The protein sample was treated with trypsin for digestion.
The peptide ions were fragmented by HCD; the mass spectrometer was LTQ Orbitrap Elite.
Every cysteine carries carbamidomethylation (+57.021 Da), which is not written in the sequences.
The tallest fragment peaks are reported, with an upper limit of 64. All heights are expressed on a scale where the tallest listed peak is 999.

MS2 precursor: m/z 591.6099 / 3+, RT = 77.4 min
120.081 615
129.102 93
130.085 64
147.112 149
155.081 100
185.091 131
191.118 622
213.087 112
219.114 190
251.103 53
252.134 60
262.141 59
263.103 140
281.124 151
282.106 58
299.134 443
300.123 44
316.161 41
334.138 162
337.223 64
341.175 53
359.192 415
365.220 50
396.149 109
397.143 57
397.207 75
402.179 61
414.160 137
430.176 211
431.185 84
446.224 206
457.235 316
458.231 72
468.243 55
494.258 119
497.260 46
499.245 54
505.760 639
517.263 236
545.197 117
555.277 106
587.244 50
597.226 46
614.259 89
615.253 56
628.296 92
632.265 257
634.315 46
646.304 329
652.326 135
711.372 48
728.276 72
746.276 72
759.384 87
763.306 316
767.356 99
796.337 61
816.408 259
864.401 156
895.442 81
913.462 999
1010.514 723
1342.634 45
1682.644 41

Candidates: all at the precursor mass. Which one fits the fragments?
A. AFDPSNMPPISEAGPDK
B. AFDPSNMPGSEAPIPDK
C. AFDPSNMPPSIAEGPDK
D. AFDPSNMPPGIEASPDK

The answer is D.

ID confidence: 0.99
Peak annotations:
m/z 120.08: immonium F
m/z 129.10: y1-18
m/z 130.09: y1-17
m/z 147.11: y1
m/z 155.08: int(PG)
m/z 185.09: int(PS)
m/z 191.12: a2
m/z 213.09: int(DP)
m/z 219.11: b2
m/z 252.13: int(PPG)
m/z 262.14: y2
m/z 263.10: int(FD)
m/z 281.12: int(PSN-18)
m/z 299.13: int(PSN)
m/z 334.14: b3
m/z 341.18: y3-18
m/z 359.19: y3
m/z 365.22: int(PPGI)
m/z 397.21: int(PGIE)
m/z 414.16: int(DPSN)
m/z 430.18: int(PSNM)
m/z 431.19: b4
m/z 446.22: y4
m/z 457.24: y9^2+
m/z 468.24: int(PGIEA)
m/z 494.26: int(PPGIE)
m/z 499.25: y5-18
m/z 505.76: y10^2+
m/z 517.26: y5
m/z 555.28: int(PGIEAS)
m/z 614.26: b6-18
m/z 628.30: y12^2+
m/z 632.27: b6
m/z 646.30: y6
m/z 746.28: b7-17
m/z 759.38: y7
m/z 763.31: b7
m/z 816.41: y8
m/z 895.44: y9-18
m/z 913.46: y9
m/z 1010.51: y10
m/z 1342.63: y13